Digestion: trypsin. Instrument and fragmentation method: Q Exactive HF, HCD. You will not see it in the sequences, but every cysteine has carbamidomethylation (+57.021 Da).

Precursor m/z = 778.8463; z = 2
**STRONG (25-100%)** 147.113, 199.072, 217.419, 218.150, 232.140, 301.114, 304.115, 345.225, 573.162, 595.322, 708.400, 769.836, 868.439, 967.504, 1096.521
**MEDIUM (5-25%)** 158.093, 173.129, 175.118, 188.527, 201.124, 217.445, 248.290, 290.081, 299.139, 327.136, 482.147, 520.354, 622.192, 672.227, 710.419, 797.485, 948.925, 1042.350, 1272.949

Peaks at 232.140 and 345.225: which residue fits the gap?
The step is 113.085; leucine or isoleucine (L/I) has residue mass 113.084 and matches it.

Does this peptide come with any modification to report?
No, none to report.

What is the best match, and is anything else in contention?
{"QGDCEVCISYLGR": 0.99}

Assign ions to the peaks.
175.118  y(1)
232.140  y(2)
345.225  y(3)
595.322  y(5)
708.400  y(6)
868.439  y(7)
967.504  y(8)
301.114  b(3)
573.162  b(5)-NH3
672.227  b(6)-NH3
158.093  a(2)
769.836  precursor-H2O^2
173.129  int(IS-CO)
201.124  int(IS)
290.081  int(CE)

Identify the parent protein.
Mesencephalic astrocyte-derived neurotrophic factor (MANF, P80513), residues 24 to 36.

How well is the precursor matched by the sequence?
From the calculated m/z, 778.8452, an error of +1.4 ppm follows.

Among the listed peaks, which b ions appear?
b3.